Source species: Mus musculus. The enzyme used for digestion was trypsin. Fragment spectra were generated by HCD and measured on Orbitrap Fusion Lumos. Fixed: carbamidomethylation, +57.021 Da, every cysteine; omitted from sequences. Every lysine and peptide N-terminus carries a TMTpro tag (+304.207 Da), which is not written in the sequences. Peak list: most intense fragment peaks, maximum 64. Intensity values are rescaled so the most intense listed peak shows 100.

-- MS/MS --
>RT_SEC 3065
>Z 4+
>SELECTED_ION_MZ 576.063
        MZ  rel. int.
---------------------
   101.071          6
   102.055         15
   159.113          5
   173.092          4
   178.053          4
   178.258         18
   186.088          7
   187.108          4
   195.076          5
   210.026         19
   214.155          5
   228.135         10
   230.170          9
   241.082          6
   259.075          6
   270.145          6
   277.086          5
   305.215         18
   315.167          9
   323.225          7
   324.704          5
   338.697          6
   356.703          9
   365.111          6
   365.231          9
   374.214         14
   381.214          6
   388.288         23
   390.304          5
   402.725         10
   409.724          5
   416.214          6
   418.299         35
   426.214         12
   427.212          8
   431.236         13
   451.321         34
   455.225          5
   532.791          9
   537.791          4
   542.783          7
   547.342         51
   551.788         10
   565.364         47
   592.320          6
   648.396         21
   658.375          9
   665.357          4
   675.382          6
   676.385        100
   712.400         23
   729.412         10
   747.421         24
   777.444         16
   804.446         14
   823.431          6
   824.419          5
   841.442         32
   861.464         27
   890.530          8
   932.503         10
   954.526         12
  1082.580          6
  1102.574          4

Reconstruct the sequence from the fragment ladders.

A neutral mass of 2300.223 Da follows from the precursor at m/z 576.063 with charge 4+.

Series: y; read from: C-terminus; start: water plus a proton (19.018):
y1 451.321: +432.303 = K(+304.21)
y2 565.364: +114.043 = N
y3 712.400: +147.036 = M(+15.99)
y4 841.442: +129.042 = E
y5 954.526: +113.084 = L/I
y6 1082.580: +128.054 = Q
Remainder from the last y ion to MH+: 1218.65 = residues not identified by this step

The b-ion series, read from the N-terminus, with a start of 1.007 (one proton):
b1 418.299: +417.292 = L/I with the terminal +304.21
b2 547.342: +129.043 = E
b3 676.385: +129.043 = E
b4 747.421: +71.036 = A
b5 804.446: +57.025 = G
b6 861.464: +57.018 = G
b7 932.503: +71.039 = A

Across the two ladders, b 932.503 to the complement of y 1082.580: 287.15 = possibly M + R

Together the steps give LEEAGGA[287.15 Da]QLEM[Oxidation]NK, with each open stretch written as its mass. I and L are not distinguished.

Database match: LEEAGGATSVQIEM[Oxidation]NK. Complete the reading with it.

287.15 = TSV (calculated 287.148)
Calculated mass 2300.218 Da; observed 2300.223 Da.

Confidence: very strong, 99%
Ions assigned: 101.07 Imm-Q | 102.06 Imm-E | 159.11 int(SV-CO) | 173.09 int(AT) | 186.09 int(AGG) | 187.11 int(SV) | 228.14 int(VQ) | 259.08 int(EM[Oxidation]-H2O) | 277.09 int(EM[Oxidation]) | 305.22 cleaved tag | 315.17 int(SVQ) | 324.70 y3-CH4SO 2+ | 356.70 y3 2+ | 390.30 a1 | 416.21 int(TSVQ) | 418.30 b1 | 451.32 y1 | 532.79 y6-H2O 2+ | 547.34 b2 | 565.36 y2 | 648.40 a3 | 658.38 b3-H2O | 676.39 b3 | 712.40 y3 | 729.41 b4-H2O | 747.42 b4 | 777.44 y4-CH4SO | 804.45 b5 | 823.43 y4-H2O | 824.42 y4-NH3 | 841.44 y4 | 861.46 b6 | 890.53 y5-CH4SO | 932.50 b7 | 954.53 y5 | 1082.58 y6 | 1102.57 b9-H2O